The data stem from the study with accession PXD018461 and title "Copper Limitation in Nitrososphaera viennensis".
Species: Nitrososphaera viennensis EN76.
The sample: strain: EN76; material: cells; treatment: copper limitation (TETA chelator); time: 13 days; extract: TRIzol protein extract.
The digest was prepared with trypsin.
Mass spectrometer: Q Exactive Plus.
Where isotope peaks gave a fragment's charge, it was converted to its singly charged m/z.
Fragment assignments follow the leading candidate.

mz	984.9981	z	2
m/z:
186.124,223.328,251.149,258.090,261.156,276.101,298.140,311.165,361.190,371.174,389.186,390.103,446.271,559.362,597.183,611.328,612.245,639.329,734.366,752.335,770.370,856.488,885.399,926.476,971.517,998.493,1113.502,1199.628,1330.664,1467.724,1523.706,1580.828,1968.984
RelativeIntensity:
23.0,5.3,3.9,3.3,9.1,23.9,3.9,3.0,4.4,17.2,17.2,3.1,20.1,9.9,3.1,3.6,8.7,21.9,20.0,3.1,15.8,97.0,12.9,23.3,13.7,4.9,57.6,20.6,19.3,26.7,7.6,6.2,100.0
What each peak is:
mz,ion
186.12,internal GK
251.15,internal IH
258.09,b3-H2O
261.16,y2
276.10,b3
298.14,internal PAE
361.19,a4
371.17,b4-H2O
389.19,b4
446.27,y4
559.36,y5
639.33,b6
734.37,y13++
770.37,b7
856.49,y8
885.40,b8
971.52,y9
1113.50,b10
1199.63,y11
1330.66,y12
1467.72,y13
1968.98,precursor
Best match: GMSIIHMDIDPAEIGKNK - secure
Modifications: none
Calculated mass: 1967.9809 Da
Precursor error: +0.4 ppm
Backbone bonds with an ion: 11 of 17
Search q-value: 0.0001
Protein: Acetolactate synthase (ilvB, A0A060HND7)
Protein's organism: Nitrososphaera viennensis
Order not fixed by the main ion series: G1-S3, P11-E13, G15-K16, N17-K18